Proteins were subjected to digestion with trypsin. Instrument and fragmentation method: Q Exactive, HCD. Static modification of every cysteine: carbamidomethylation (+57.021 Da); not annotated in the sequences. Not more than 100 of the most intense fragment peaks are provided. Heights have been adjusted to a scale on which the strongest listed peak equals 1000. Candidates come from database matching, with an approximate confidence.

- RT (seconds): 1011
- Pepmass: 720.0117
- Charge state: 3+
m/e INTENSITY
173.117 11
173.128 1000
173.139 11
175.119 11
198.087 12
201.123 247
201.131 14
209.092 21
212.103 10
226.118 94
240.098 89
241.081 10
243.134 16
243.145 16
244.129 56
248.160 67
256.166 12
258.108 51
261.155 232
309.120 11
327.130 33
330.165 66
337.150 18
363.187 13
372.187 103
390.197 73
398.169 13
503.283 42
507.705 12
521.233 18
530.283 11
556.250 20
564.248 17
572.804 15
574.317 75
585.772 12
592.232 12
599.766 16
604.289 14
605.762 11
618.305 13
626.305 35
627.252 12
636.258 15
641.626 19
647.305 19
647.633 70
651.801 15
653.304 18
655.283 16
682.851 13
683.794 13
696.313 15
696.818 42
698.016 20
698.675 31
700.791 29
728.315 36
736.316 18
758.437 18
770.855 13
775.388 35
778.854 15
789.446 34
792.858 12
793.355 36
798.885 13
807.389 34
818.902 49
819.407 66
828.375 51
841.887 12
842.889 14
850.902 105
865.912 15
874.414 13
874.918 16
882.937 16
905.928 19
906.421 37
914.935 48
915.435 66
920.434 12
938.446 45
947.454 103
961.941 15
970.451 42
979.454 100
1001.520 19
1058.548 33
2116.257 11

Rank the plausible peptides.
SIEQSANM(+15.99)HRDDALAIENK, 99%

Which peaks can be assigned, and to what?
173.128 a2, 201.123 b2, 240.098 EQ-H2O internal, 243.134 IE internal, 243.145 y2-H2O, 244.129 y2-NH3, 256.166 ALA internal, 258.108 EQ internal, 261.155 y2, 330.165 b3, 372.187 y3-H2O, 390.197 y3, 503.283 y4, 572.804 y10++, 574.317 y5, 585.772 b10++, 653.304 y17+++, 698.675 parent-CH4SO+++, 700.791 b12++, 736.316 b13++, 758.437 y7, 775.388 y14-CH4SO++, 792.858 b14++, 798.885 y14-NH3++, 807.389 y14++, 818.902 y15-CH4SO++, 819.407 y15-CH4SO++ M+1, 828.375 b15++, 841.887 y15-H2O++, 850.902 y15++, 882.937 y16-CH4SO++, 905.928 y16-H2O++, 906.421 y16-NH3++, 914.935 y16++, 915.435 y16++ M+1, 947.454 y17-CH4SO++, 970.451 y17-H2O++, 979.454 y17++